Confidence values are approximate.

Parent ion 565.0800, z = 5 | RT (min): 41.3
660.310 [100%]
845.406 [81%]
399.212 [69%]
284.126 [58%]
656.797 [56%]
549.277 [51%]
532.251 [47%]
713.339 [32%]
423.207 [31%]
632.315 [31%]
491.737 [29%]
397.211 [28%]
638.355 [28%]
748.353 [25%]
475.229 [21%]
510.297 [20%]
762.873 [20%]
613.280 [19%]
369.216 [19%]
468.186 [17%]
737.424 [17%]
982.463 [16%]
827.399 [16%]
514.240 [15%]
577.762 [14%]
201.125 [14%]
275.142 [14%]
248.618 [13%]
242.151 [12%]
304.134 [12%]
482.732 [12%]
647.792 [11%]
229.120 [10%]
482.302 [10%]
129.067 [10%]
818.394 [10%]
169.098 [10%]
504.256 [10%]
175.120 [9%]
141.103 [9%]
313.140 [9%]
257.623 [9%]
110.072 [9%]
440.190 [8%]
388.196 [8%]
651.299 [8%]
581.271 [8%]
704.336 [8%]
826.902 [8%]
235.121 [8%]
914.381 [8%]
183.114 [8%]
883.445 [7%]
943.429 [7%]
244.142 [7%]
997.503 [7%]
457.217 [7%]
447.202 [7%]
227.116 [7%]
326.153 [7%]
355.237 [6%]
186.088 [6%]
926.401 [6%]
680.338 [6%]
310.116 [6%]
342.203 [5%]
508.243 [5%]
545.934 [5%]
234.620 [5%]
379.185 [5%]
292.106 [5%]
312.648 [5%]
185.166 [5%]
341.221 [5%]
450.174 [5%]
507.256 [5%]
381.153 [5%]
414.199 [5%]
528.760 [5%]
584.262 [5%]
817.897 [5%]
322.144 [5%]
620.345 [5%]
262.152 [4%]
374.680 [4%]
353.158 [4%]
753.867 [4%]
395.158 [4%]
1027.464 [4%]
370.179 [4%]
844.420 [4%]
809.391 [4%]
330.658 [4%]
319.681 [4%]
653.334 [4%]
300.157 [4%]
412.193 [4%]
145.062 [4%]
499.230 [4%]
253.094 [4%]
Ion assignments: 660.310 b7; 845.406 y7; 399.212 y3; 284.126 int(PAD); 656.797 y12(2+); 532.251 b6; 713.339 y13(2+); 423.207 y7(2+); 632.315 a7; 491.737 y8(2+); 397.211 int(PADL); 638.355 int(PADLLQ); 748.353 y6; 475.229 b5; 510.297 int(PADLL); 762.873 y14(2+); 613.280 y11(2+); 982.463 y8; 827.399 y7-H2O; 514.240 y4; 577.762 y10(2+); 201.125 int(LS); 248.618 y4-H2O(2+); 242.151 int(LQ); 482.732 y8-H2O(2+); 647.792 y12-H2O(2+); 229.120 int(DL); 129.067 int(AG); 818.394 y15-NH3(2+); 169.098 int(PA); 504.256 a6; 175.120 y1; 141.103 int(PA-CO); 257.623 y4(2+); 110.072 H immonium; 388.196 b4; 651.299 y5; 704.336 y13-H2O(2+); 826.902 y15(2+); 235.121 int(HP); 183.114 int(LS-H2O); 883.445 y16(2+); 943.429 b10; 244.142 b2; 997.503 y18(2+); 457.217 b5-H2O; 447.202 int(DHPP); 227.116 b2-NH3; 326.153 y5(2+); 355.237 int(LLQ); 186.088 b4-NH3(2+); 926.401 b10-NH3; 310.116 int(GDH); 342.203 int(DLL); 379.185 b8(2+); 341.221 int(LQV); 381.153 int(AGDH); 414.199 y7-H2O(2+); 528.760 b11(2+); 584.262 int(PPHN(deam)H); 817.897 y15-H2O(2+); 322.144 b7-NH3(2+); 262.152 y2; 374.680 y6(2+); 753.867 y14-H2O(2+); 330.658 b7(2+); 300.157 int(ADL); 145.062 int(GS); 253.094 int(DH)
Proposed sequence: SRGSSGQPADLLQVLSAGDHPPHN(deam)HSR
Est. probability: 90%
Other contenders: none
PTMs: deamidation on N24 | Calculated mass: 2820.3652 Da | Error: -0.5 ppm | Order taken from the database: S1-R2, G3-S4, G18-D19

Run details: Sample from Homo sapiens. Digestion enzyme: trypsin. For these spectra the fragmentation method was HCD.